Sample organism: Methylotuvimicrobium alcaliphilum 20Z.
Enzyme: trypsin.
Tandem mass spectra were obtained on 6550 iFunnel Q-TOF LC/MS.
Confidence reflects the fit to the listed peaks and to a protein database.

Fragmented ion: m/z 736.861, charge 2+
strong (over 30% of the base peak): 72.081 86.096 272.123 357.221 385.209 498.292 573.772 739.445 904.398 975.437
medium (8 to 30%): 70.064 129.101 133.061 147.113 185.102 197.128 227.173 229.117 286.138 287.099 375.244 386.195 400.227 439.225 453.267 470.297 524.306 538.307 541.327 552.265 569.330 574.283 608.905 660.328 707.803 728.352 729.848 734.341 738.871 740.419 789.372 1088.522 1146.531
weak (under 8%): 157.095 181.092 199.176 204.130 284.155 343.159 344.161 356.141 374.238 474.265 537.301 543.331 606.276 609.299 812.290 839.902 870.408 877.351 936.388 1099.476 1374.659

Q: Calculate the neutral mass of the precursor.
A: Computed: 1471.707 Da. Method: (m/z − 1.00728) × 2.

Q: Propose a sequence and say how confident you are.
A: VGDLIADEGNDNLK
Reliability: 99%
Next best: -

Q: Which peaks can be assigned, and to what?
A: {"147.113": "y1", "374.238": "y3", "660.328": "y6", "789.372": "y7", "904.398": "y8", "975.437": "y9", "1088.522": "y10", "157.095": "b2", "272.123": "b3", "385.209": "b4", "498.292": "b5", "569.330": "b6", "870.408": "b9", "1099.476": "b11", "129.101": "a2", "470.297": "a5", "728.352": "precursor-NH3++", "227.173": "int. LI", "229.117": "int. DL", "286.138": "int. GDL", "287.099": "int. GND", "343.159": "int. DNL", "72.081": "immonium V", "86.096": "immonium L/I"}

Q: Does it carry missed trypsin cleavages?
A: No site was missed.